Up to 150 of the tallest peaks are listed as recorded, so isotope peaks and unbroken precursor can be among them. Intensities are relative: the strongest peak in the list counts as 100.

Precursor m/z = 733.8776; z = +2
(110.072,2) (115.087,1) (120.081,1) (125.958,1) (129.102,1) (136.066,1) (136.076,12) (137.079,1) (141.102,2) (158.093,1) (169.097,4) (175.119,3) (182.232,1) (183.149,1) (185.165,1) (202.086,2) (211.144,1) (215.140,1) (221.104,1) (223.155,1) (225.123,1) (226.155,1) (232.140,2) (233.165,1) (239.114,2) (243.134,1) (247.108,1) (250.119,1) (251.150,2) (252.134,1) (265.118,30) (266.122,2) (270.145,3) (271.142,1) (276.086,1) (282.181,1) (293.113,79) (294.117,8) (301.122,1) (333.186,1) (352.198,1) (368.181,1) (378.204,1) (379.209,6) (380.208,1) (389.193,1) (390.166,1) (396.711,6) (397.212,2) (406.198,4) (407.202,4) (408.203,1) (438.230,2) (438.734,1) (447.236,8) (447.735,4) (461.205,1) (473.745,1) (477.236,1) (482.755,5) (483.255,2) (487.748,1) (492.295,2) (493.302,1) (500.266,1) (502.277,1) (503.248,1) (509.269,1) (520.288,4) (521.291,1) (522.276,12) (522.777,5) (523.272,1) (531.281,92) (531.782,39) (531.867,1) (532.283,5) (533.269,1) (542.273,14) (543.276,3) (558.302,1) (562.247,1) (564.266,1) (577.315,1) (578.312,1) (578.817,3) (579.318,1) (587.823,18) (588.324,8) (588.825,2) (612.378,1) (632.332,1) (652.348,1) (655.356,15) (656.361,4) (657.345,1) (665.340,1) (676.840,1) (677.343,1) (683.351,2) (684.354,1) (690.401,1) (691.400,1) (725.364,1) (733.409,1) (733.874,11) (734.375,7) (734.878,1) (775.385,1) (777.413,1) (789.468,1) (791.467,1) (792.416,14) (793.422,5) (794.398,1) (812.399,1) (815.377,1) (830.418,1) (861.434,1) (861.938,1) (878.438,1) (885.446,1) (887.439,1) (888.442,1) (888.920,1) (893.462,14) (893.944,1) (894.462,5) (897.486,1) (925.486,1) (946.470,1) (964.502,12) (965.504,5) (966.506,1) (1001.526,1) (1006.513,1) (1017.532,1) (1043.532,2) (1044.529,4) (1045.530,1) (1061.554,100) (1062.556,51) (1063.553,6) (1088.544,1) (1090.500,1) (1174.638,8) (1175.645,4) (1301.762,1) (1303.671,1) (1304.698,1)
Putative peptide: YEIPATHLYFGR
P(correct): 99%
Mods: none; Backbone bonds with an ion: 11 of 11; Protein match: F-box/LRR-repeat protein 3 (FBXL3, Q9UKT7); Species: Homo sapiens; Order not fixed by the main ion series: none
Explained peaks: 1061.55 = y9+, 531.28 = y9++, 293.11 = b2+, 1062.56 = y9+ isotope, 531.78 = y9++ isotope, 265.12 = a2+, 587.82 = y10++, 655.36 = y5+, 893.46 = y7+, 792.42 = y6+, 542.27 = y4+, 136.08 = immonium Y, 522.28 = y9-H2O++, 964.50 = y8+, 733.87 = parent++, 1174.64 = y10+, 588.32 = y10++ isotope, 447.24 = y7++, 294.12 = b2+ isotope, 734.38 = parent++ isotope, 1063.55 = y9+ 2nd isotope, 379.21 = y3+, 396.71 = y6++, 482.76 = y8++, 965.50 = y8+ isotope, 522.78 = y9-H2O++ isotope, 532.28 = y9++ 2nd isotope, 894.46 = y7+ isotope, 793.42 = y6+ isotope, 169.10 = internal PA, 520.29 = internal PATHL, 406.20 = b3+, 407.20 = internal PATH, 1044.53 = y9-NH3+, 447.74 = y7++ isotope, 656.36 = y5+ isotope, 1175.65 = y10+ isotope, 270.15 = internal PAT, 543.28 = y4+ isotope, 578.82 = y10-H2O++, 175.12 = y1+, 683.35 = internal PATHLY, 141.10 = internal PA-CO, 232.14 = y2+, 266.12 = a2+ isotope, 483.26 = y8++ isotope, 239.11 = internal TH, 110.07 = immonium H, 251.15 = internal HL, 397.21 = y6++ isotope, 588.83 = y10++ 2nd isotope, 438.23 = y7-H2O++, 1303.67 = y11+, 812.40 = b7+, 734.88 = parent++ 2nd isotope, 925.49 = b8+, 352.20 = internal THL, 120.08 = immonium F, 215.14 = internal EI-CO, 211.14 = internal IP, 223.16 = internal HL-CO, 438.73 = y7-H2O++ isotope, 252.13 = internal PAT-H2O, 579.32 = y10-H2O++ isotope, 725.36 = parent-NH3++, 1045.53 = y9-NH3+ isotope, 521.29 = internal PATHL isotope, 684.35 = internal PATHLY isotope, 221.10 = internal TH-H2O, 966.51 = y8+ 2nd isotope, 1088.54 = b9+, 408.20 = internal PATH isotope, 378.20 = a3+, 775.39 = y6-NH3+, 652.35 = y11++, 897.49 = a8+, 503.25 = b4+, 137.08 = immonium Y isotope, 158.09 = y1-NH3+, 183.15 = internal IP-CO, 282.18 = internal IPA, 225.12 = internal EI-H2O, 473.75 = y8-H2O++, 243.13 = internal EI

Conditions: The sample is from Homo sapiens. The digestion used trypsin. Fragmentation method: HCD.